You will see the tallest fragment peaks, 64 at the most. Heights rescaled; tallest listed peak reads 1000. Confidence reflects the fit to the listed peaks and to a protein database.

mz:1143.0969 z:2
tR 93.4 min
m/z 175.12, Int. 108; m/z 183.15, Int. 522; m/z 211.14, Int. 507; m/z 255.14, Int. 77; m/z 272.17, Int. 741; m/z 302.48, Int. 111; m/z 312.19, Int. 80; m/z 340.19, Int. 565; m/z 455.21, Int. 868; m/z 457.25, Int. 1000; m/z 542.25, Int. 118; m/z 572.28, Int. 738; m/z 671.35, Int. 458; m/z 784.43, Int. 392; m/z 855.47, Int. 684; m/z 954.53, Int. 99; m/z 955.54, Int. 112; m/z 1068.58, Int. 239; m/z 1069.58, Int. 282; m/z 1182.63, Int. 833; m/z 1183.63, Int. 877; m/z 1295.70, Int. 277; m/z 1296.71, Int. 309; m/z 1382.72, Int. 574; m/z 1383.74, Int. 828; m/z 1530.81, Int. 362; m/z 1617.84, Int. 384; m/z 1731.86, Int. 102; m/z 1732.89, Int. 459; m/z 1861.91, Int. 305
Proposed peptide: LTPLEDSFSINNVALVDGQPR
Confidence: 0.99
Mods: none | Chemical formula: C100H161N27O34 | Calculated mass: 2284.1699 Da | Precursor error: +4.1 ppm | Intensity explained: 81% | Bond coverage: 14 of 20 | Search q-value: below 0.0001 | Observed mass: 2284.179 Da
Peaks accounted for: 457.25 (y4) | 1183.63 (y11 M+1) | 455.21 (int. PLED) | 1182.63 (y11) | 272.17 (y2) | 572.28 (y5) | 855.47 (y8) | 1382.72 (y13) | 340.19 (int. PLE) | 183.15 (int. PL-CO) | 211.14 (int. PL) | 671.35 (y6) | 784.43 (y7) | 1296.71 (y12 M+1) | 1069.58 (y10 M+1) | 1295.70 (y12) | 1068.58 (y10) | 542.25 (int. PLEDS) | 955.54 (y9 M+1) | 175.12 (y1) | 1731.86 (y16) | 954.53 (y9) | 312.19 (b3) | 255.14 (y2-NH3)

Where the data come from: The sample comes from Microbacterium sp. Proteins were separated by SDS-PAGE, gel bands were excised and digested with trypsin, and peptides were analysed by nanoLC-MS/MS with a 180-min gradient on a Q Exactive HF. Proteins were proteolysed with trypsin. These spectra were measured on Q Exactive HF.